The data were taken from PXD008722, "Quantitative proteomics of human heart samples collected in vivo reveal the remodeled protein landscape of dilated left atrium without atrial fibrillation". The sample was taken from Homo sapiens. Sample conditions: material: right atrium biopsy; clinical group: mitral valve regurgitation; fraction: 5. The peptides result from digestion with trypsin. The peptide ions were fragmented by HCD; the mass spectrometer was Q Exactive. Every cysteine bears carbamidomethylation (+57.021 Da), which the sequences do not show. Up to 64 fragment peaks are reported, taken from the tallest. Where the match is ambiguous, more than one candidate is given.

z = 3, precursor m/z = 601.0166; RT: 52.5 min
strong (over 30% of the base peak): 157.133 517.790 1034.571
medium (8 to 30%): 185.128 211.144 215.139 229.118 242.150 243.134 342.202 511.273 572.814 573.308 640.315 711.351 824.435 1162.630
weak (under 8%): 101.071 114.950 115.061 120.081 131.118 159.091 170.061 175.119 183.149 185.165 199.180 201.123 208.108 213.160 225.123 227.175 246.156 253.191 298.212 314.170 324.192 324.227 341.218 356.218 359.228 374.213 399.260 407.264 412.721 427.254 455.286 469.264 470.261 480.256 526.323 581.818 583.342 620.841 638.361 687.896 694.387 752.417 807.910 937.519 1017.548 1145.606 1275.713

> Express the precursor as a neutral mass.
(m/z − 1.00728) × 3 = 1800.028 Da.

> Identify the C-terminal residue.
Arginine, written R.

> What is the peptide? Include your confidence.
ALIEVLQPLIAEHQAR
Estimated probability: 0.99

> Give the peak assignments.
y1+ (175.12) | y2+ (246.16) | y3+ (374.21) | y4+ (511.27) | y5+ (640.32) | y6+ (711.35) | y7+ (824.44) | y7++ (412.72) | y8+ (937.52) | y8++ (469.26) | y9+ (1034.57) | y9++ (517.79) | y10+ (1162.63) | y10++ (581.82) | y11+ (1275.71) | y11++ (638.36) | y12++ (687.90) | y13++ (752.42) | b2+ (185.13) | b3+ (298.21) | b4+ (427.25) | b5+ (526.32) | y9-NH3+ (1017.55) | y10-NH3+ (1145.61) | y10-H2O++ (572.81) | y10-NH3++ (573.31) | a2+ (157.13) | a4+ (399.26) | int(PL-CO) (183.15) | int(VL-CO) (185.17) | int(LI-CO) (199.18) | int(EV-CO) (201.12) | int(PL) (211.14) | int(VL) (213.16) | int(IE-CO) (215.14) | int(IE-H2O) (225.12) | int(LI) (227.18) | int(EV) (229.12) | int(LQ) (242.15) | int(IE) (243.13) | int(IAE) (314.17) | int(IEV-H2O) (324.19) | int(PLI) (324.23) | int(VLQ) (341.22) | int(IEV) (342.20) | int(LIE) (356.22) | int(LIEV) (455.29) | int(EVLQ) (470.26) | imm Q (101.07)

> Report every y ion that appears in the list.
y1, y2, y3, y4, y5, y6, y7, y8, y9, y10, y11, y12 and y13.

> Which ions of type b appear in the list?
b2, b3, b4 and b5.

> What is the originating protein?
Tryptophan--tRNA ligase, cytoplasmic (WARS1, P23381), residues 433 to 448.